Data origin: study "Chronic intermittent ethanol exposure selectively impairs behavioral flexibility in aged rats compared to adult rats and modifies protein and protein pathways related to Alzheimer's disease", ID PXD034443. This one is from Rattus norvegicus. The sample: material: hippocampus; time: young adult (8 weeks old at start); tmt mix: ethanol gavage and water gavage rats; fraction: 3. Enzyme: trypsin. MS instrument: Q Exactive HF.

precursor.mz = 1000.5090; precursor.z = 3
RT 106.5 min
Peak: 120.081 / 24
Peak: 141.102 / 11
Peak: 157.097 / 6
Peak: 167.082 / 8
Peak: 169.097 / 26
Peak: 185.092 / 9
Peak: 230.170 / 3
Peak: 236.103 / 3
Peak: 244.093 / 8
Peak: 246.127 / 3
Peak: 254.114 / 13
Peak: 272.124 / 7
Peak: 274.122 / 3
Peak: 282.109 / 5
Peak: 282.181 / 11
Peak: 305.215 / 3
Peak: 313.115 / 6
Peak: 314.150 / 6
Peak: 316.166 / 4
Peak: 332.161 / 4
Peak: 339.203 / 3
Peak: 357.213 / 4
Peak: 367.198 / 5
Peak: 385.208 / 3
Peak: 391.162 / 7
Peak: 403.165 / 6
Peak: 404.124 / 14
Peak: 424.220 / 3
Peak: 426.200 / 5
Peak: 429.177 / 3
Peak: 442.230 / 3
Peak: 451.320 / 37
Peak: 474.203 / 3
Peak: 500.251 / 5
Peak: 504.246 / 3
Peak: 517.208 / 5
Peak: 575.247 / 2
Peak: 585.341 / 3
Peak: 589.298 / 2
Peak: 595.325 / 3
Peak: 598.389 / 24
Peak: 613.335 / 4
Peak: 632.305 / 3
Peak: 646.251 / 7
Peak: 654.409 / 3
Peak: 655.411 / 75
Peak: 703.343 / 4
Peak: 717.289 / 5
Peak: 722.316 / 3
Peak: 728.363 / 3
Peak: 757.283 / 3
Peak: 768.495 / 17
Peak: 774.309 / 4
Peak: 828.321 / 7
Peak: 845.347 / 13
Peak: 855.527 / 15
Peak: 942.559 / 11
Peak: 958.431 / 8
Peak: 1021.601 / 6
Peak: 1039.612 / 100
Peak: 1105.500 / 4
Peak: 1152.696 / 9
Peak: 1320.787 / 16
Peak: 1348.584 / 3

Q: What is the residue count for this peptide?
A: The peptide is 25 residues long.

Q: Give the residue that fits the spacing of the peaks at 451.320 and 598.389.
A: The spacing of 147.069 matches phenylalanine (F), whose residue mass is 147.068.

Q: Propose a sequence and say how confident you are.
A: NEC[Carbamidomethyl]LEAGALFQDPSFPALPSSLGFK[TMTpro] 99%

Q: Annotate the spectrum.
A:
| m/z | ion |
|---|---|
| 1039.612 | y7 |
| 655.411 | y3 |
| 451.320 | y1 |
| 169.097 | internal PA |
| 598.389 | y2 |
| 120.081 | immonium F |
| 768.495 | y4 |
| 1320.787 | y10 |
| 855.527 | y5 |
| 404.124 | b3 |
| 254.114 | internal PSS-H2O |
| 845.347 | b8 |
| 141.102 | internal PA-CO |
| 942.559 | y6 |
| 282.181 | internal PAL |
| 1152.696 | y8 |
| 185.092 | internal PS |
| 244.093 | b2 |
| 958.431 | b9 |
| 167.082 | internal PS-H2O |
| 391.162 | internal FQD |
| 272.124 | internal PSS |
| 646.251 | b5 |
| 828.321 | b8-NH3 |
| 1021.601 | y7-H2O |
| 403.165 | internal EC[Carbamidomethyl]L |
| 314.150 | internal PSF-H2O |
| 157.097 | internal PS-CO |
| 717.289 | b6 |
| 517.208 | b4 |
| 500.251 | internal PSFPA |
| 774.309 | b7 |
| 613.335 | internal PSFPAL |
| 316.166 | internal FPA |
| 1105.500 | b10 |
| 332.161 | internal PSF |
| 385.208 | internal LPSS |
| 504.246 | internal LFQD |
| 305.215 | tag ion |
| 442.230 | internal PSSLG |
| 274.122 | internal C[Carbamidomethyl]L |
| 757.283 | b7-NH3 |
| 1348.584 | b12 |
| 474.203 | internal C[Carbamidomethyl]LEA |
| 246.127 | internal C[Carbamidomethyl]L-CO |
| 589.298 | internal PSSLGF |

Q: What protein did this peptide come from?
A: Calpain-2 catalytic subunit (Capn2, Q07009), residues 37 to 61.

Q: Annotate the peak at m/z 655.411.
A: Peak m/z 655.411 -> y3: the last 3 residues (GFK), charge 1+.